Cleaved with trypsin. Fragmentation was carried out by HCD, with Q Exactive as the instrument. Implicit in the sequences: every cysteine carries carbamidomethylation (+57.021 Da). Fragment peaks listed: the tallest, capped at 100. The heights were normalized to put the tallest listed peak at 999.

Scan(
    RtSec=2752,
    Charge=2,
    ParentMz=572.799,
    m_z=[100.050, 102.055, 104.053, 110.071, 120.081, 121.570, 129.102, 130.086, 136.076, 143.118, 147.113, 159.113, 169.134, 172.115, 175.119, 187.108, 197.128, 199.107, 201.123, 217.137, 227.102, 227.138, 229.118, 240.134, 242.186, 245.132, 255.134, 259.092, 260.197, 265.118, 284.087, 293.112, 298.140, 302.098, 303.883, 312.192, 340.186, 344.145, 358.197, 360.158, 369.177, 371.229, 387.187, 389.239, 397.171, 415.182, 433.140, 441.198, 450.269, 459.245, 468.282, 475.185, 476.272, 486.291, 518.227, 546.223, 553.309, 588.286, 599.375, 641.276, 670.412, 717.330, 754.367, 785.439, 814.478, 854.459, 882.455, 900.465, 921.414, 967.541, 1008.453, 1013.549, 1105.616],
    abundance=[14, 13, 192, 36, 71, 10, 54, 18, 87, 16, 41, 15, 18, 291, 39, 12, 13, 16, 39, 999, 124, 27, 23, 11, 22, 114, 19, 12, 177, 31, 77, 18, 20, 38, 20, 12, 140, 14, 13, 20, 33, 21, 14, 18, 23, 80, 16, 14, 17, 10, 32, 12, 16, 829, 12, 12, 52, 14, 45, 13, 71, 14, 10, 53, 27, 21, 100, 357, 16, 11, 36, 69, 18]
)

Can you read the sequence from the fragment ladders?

At charge 2+, a precursor m/z of 572.799 gives a neutral mass of 1143.583 Da.

y ladder, starting at 19.018 for water plus a proton, read from the C-terminus:
y1 147.113: +128.095 = K
y2 260.197: +113.084 = L/I
y3 389.239: +129.042 = E
y4 486.291: +97.052 = P
y5 599.375: +113.084 = L/I
y6 670.412: +71.037 = A
y7 785.439: +115.027 = D
y8 900.465: +115.026 = maybe D
y9 1013.549: +113.084 = L/I
What remains between the final y ion and the whole peptide (MH+)? 131.04 = M

b series, N-terminal end first, starting from the mass of a proton (1.007):
b2 245.132: +244.125 = a gap, perhaps F + P, or L/I + M
b3 360.158: +115.026 = maybe D
b4 475.185: +115.027 = D
b5 546.223: +71.038 = A

The steps fix ML{115.026}DALPELK, where a mass stands for residues that they leave open. L stands for leucine or isoleucine, which have the same mass.

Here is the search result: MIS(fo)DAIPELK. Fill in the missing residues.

S(fo) accounts for the 115.026 gap (calc. 115.027).
Calculated mass 1143.585 Da; observed 1143.583 Da.

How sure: probable, 90%
Annotation: immonium E (102.055), immonium M (104.053), y1-H2O (129.102), y1-NH3 (130.086), y1 (147.113), int PE-CO (199.107), int IS(fo)-CO (201.123), a2 (217.137), int PE (227.102), int IS(fo) (229.118), y2-H2O (242.186), b2 (245.132), y2 (260.197), int S(fo)DA-H2O (284.087), int S(fo)DA (302.098), int IPE (340.186), int IS(fo)D (344.145), b3 (360.158), y3-H2O (371.229), y3 (389.239), int IS(fo)DA (415.182), y4-H2O (468.282), b4 (475.185), y4 (486.291), a5 (518.227), b5 (546.223), y5 (599.375), y6 (670.412), y7 (785.439), y8-H2O (882.455), y8 (900.465), y9 (1013.549)